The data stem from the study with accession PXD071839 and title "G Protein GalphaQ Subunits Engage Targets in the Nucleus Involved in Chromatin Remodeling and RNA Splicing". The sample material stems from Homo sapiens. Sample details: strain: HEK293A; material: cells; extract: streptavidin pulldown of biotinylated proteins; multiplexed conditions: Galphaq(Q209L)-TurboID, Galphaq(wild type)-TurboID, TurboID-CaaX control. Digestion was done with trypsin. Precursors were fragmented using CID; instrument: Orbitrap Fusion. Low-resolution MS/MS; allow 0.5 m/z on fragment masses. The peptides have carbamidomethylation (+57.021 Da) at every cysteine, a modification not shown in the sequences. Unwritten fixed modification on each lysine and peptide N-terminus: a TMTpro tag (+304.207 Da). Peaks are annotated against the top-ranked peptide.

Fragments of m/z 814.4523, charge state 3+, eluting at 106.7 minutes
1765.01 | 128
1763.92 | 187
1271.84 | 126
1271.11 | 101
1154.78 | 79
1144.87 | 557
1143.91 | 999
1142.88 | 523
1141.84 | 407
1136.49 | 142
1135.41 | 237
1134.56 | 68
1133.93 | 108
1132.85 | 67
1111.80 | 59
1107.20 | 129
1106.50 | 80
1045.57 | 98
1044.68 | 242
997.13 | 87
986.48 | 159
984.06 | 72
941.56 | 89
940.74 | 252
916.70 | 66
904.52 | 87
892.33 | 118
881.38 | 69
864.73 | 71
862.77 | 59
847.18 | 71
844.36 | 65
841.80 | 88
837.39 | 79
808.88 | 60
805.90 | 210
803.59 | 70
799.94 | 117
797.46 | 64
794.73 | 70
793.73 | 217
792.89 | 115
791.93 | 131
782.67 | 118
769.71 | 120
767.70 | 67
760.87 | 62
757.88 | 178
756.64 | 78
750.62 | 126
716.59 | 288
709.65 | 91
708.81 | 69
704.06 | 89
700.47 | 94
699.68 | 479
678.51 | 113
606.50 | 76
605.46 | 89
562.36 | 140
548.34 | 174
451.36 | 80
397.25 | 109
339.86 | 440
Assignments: y(3)+ +AKR at 678.51; y(3)++ at 339.86; y(4)+ +N[Deamidated] at 793.73; y(4)++ at 397.25; y(9)++ at 699.68; y(13)++ at 892.33; y(14)++ +P at 940.74; y(15)++ +S at 984.06; b(3)+ +GLS at 562.36; b(8)+ at 1044.68; b(11)++ +SQF at 704.06; b(12)++ +L at 760.87; b(14)+ +EN[Deamidated] at 1763.92; b(16)++ +AK at 1134.56; y(5)-H2O+ at 904.52; precursor-H2O+++ at 808.88; y(4)+ M+1 at 794.73; b(8)+ M+1 at 1045.57; b(14)+ M+1 at 1765.01
Rank 1: GLSPAQADSQFLEN[Deamidated]AKR - 0.90; or GLSPAQ[Deamidated]ADSQFLENAKR - 0.05
These differ only in where the modification sits.
Modifications: deamidation on N14
Elemental formula: C94[13C]14H175N25[15N]4O34
Calculated mass: 2440.3207 Da
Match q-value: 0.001
Protein: Band 4.1-like protein 2 (EPB41L2, O43491)
Protein positions: 384-400
Taxon: Homo sapiens
Neutral mass: 2440.335 Da
Stretches of unproven order: G1-L2, A5-D8, S9-F11, A15-K16